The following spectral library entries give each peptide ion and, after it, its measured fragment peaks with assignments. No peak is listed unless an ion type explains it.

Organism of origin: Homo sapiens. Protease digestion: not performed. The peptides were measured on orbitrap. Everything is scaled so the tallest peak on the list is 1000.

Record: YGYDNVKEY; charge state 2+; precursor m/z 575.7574
[84.045,16] imm(E-H2O); [84.082,75] imm(K-NH3); [102.056,18] imm(E); [136.076,1000] imm(Y); [182.082,78] y1;
[193.098,87] a2; [221.093,107] b2; [228.171,22] internal VK; [230.078,44] internal DN; [240.134,26] internal KE-H2O;
[251.104,10] internal YD-CO; [258.146,11] internal KE; [279.097,15] internal YD; [293.114,83] y2-H2O; [329.147,25] internal DNV;
[336.119,10] internal GYD; [393.141,27] internal YDN; [439.219,126] y3; [450.164,14] internal GYDN; [471.260,17] internal NVKE;
[492.209,17] internal YDNV; [499.184,18] b4; [538.292,28] y4; [652.334,28] y5; [695.273,17] b6-NH3;
[749.351,24] y6-H2O; [767.358,44] y6; [930.420,23] y7; [969.430,22] b8; [987.443,71] y8
P(correct): 99%